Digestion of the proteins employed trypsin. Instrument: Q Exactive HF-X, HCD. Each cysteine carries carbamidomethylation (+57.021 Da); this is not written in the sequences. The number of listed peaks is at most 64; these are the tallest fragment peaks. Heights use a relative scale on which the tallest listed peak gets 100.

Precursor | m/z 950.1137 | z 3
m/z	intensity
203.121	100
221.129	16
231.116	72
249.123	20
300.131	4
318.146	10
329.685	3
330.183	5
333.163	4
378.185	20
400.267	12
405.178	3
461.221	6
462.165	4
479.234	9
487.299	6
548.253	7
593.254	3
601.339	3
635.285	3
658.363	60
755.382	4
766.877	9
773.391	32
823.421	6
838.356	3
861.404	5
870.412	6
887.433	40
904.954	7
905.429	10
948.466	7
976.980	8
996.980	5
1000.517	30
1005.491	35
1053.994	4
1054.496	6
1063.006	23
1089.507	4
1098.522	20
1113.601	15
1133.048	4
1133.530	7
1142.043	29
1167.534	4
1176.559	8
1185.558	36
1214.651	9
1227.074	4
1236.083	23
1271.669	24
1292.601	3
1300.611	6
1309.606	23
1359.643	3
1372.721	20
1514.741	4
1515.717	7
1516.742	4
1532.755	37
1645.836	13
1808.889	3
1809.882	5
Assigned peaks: 400.267 = y3, 487.299 = y4, 601.339 = y5, 658.363 = y6, 329.685 = y6^2+, 773.391 = y7, 887.433 = y8, 1000.517 = y9, 1113.601 = y10, 1214.651 = y11, 1271.669 = y12, 1372.721 = y13, 1532.755 = y14, 766.877 = y14^2+, 1645.836 = y15, 823.421 = y15^2+, 1808.889 = y16, 904.954 = y16^2+, 948.466 = y17^2+, 976.980 = y18^2+, 1005.491 = y19^2+, 1063.006 = y20^2+, 1098.522 = y21^2+, 1142.043 = y22^2+, 1185.558 = y23^2+, 1236.083 = y24^2+, 1309.606 = y25^2+, 231.116 = b2, 378.185 = b3, 479.234 = b4, 755.382 = y7-H2O, 870.412 = y8-NH3, 1514.741 = y14-H2O, 1515.717 = y14-NH3, 996.980 = y19-NH3^2+, 1053.994 = y20-H2O^2+, 1054.496 = y20-NH3^2+, 1089.507 = y21-H2O^2+, 1133.530 = y22-NH3^2+, 1176.559 = y23-H2O^2+, 1227.074 = y24-H2O^2+, 1300.611 = y25-H2O^2+, 461.221 = b4-H2O, 548.253 = b5-H2O, 635.285 = b6-H2O, 203.121 = a2, 221.129 = internal FT-CO, 249.123 = internal FT, 1809.882 = y16 M+1
Best hit: MVFTSSADGGSYICTGTLLNN(+0.98)GNSPKR
Confidence in the match: very high, 99%
Could also be: none
Theoretical neutral mass: 2847.3167 Da; Cleavages seen: 23 of 26; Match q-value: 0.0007; Measured neutral mass: 2847.319 Da